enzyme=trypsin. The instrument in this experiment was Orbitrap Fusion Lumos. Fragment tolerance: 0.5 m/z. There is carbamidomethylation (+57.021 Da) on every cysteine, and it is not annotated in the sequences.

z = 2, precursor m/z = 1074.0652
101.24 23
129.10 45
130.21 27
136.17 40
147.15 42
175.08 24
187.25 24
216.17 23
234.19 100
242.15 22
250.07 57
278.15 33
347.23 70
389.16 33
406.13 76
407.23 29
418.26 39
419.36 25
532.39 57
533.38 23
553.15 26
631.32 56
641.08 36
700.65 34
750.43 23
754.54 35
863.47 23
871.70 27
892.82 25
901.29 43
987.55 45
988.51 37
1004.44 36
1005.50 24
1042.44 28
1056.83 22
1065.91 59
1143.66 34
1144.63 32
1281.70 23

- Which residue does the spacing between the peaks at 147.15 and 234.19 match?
  Gap: 87.04 | Match: serine (S) | Residue mass: 87.03

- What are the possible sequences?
  * NYQFSGGLHGVGISVVNALSK [0.99]

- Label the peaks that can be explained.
  y(1)-H2O 129.10, immonium Y 136.17, y(1) 147.15, y(2)-H2O 216.17, y(2) 234.19, a(2) 250.07, b(2) 278.15, y(3) 347.23, b(3)-NH3 389.16, b(3) 406.13, b(3)+i 407.23, y(4) 418.26, y(5) 532.39, y(5)+i 533.38, b(4) 553.15, y(6) 631.32, y(13)(2+) 641.08, y(16)(2+) 754.54, y(18)(2+) 871.70, y(10) 987.55, b(9) 1004.44, b(9)+i 1005.50, y(12) 1143.66

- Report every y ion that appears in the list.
  y1, y2, y3, y4, y5, y6, y10, y12, y13, y16 and y18.

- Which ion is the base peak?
  mz=234.19; ion=y(2); description=the last 2 residues (SK), charge 1+

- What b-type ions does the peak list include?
  b2, b3, b4 and b9.